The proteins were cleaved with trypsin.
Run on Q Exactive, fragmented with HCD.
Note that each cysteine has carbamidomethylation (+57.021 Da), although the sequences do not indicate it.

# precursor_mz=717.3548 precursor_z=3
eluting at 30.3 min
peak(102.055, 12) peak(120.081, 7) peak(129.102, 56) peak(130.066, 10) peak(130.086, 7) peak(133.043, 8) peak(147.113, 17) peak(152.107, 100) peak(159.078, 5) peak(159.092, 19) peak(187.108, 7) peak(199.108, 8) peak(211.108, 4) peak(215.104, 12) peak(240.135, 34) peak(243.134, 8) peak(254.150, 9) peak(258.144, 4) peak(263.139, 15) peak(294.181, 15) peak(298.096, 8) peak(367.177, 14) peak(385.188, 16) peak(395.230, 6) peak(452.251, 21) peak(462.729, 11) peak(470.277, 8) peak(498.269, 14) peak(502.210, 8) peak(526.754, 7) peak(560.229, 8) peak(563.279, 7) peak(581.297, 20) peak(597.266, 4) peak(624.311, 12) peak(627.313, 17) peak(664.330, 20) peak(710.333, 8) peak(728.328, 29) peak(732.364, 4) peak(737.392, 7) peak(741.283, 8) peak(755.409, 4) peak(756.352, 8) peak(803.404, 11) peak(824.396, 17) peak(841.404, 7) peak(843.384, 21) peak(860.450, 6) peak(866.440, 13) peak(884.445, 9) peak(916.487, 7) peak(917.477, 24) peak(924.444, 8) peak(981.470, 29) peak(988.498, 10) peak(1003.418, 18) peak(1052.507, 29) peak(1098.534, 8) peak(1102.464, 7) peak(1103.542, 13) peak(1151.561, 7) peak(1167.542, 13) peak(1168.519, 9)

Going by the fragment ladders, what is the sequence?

The precursor ion at m/z 717.3548 carries charge 3+, so its neutral mass is 2149.043 Da.

y ions: C-terminus first, starting mass water plus a proton (19.018):
y1 147.113: +128.095 = K
y2 294.181: +147.068 = F
y3 395.230: +101.049 = T
y4 452.251: +57.021 = G
y5 581.297: +129.046 = E
y6 728.328: +147.031 = M(+15.99)
y? 924.444: +196.116 = a mass that would fit P + V
y? 981.470: +57.026 = G
y? 1052.507: +71.037 = A
y? 1167.542: +115.035 = D
The whole peptide (MH+) lies 982.51 above the last y ion, matching an unassigned stretch

The b-ion series, read from the N-terminus, with a start of 1.007 (one proton):
b2 258.144: +257.137 = a mass that would fit E + K, or R + T
b? 755.409: +497.265 = an unassigned stretch
b? 884.445: +129.036 = E
b? 1098.534: +214.089 = a mass that would fit D + V

Across the two ladders, b 884.445 to the complement of y 1167.542: 99.07 = V

The steps fix [257.137 Da][497.265 Da]EVDAG[196.116 Da]M(ox)EGTFK, where a mass stands for residues that they leave open.

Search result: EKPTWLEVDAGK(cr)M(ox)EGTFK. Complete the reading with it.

EK weighs 257.138, for the gap of 257.137.
PTWL weighs 497.264, for the gap of 497.265.
K(cr) weighs 196.121, for the gap of 196.116.
Calculated mass 2149.040 Da; observed 2149.043 Da.

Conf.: 0.99
Identified fragments:
ion	m/z
y(1)-H2O	129.102
b(2)-H2O	240.135
y(9)	1052.507
y(6)	728.328
y(8)	981.470
y(8)-CH4SO	917.477
y(4)	452.251
y(6)-CH4SO	664.330
y(5)	581.297
imm(W)	159.092
PTWLE internal	627.313
y(1)	147.113
PTW internal	385.188
y(2)	294.181
PTW-H2O internal	367.177
PTWL internal	498.269
y(10)	1167.542
y(10)-CH4SO	1103.542
b(7)-H2O	866.440
b(5)-H2O	624.311
VD internal	215.104
a(1)	102.055
y(7)++	462.729
b(7)	884.445
GK(cr) internal	254.150
LE internal	243.134
PT internal	199.108
y(7)	924.444
b(9)	1098.534
y(1)-NH3	130.086
y(9)++	526.754
b(6)-H2O	737.392
b(10)-H2O	1151.561
imm(F)	120.081
b(14)-NH3++	841.404
y(5)-H2O	563.279
VD-CO internal	187.108
y(3)	395.230
y(7)-CH4SO	860.450
GT internal	159.078
b(6)	755.409
b(2)	258.144